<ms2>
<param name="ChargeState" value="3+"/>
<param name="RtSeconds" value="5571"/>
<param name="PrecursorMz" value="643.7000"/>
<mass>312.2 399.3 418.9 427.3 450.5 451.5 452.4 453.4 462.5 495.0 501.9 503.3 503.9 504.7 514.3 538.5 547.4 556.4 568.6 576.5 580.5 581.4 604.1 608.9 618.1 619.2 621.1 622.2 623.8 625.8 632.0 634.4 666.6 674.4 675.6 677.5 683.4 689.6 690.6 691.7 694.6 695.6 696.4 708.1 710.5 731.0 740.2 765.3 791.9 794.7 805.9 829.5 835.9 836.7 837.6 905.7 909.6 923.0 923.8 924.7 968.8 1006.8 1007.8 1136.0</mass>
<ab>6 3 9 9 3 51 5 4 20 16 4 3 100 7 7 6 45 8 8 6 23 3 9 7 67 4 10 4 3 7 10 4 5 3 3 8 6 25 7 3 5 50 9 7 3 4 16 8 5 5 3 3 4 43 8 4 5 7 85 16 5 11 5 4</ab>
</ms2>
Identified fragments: 451.5 = y(1) +K[TMTpro], 580.5 = y(2) +E, 695.6 = y(3) +D, 794.7 = y(4) +V, 909.6 = y(5) +D, 1006.8 = y(6) +P, 503.9 = y(6)++, 547.4 = y(7)++ +S, 621.1 = y(8)++ +F, 576.5 = b(3) +[TMTpro]-TGL, 689.6 = b(4) +L, 836.7 = b(5) +F, 418.9 = b(5)++, 923.8 = b(6) +S, 462.5 = b(6)++, 568.6 = b(8)++ +PD, 618.1 = b(9)++ +V, 740.2 = b(11)++ +DE, 495.0 = y(6)-H2O++, 905.7 = b(6)-H2O, 731.0 = b(11)-H2O++, 677.5 = y(9)++ or y(3)-H2O, 452.4 = y(1) M+1, 581.4 = y(2) M+1, 690.6 = b(4) M+1, 696.4 = y(3) M+1, 837.6 = b(5) M+1, 924.7 = b(6) M+1, 1007.8 = y(6) M+1
Peptide: [TMTpro]-TGLLFSPDVDEK[TMTpro] - very strong
Modified residues: a TMTpro tag on the N-terminus and a TMTpro tag on K12; Formula: C75[13C]14H143N15[15N]4O27; Theoretical neutral mass: 1928.0752 Da; Error: +1.5 ppm; Bonds covered: 9 of 11; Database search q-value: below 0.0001; From protein: Rho GTPase-activating protein 11A (ARHGAP11A, Q6P4F7); Location: 479-490; Protein's organism: Homo sapiens

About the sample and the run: Derived from Homo sapiens. The sample: strain: Ramos; material: cells. Proteolytic enzyme: trypsin. Frag. method: CID. Fragments were measured at unit resolution, so match them within 0.5 m/z.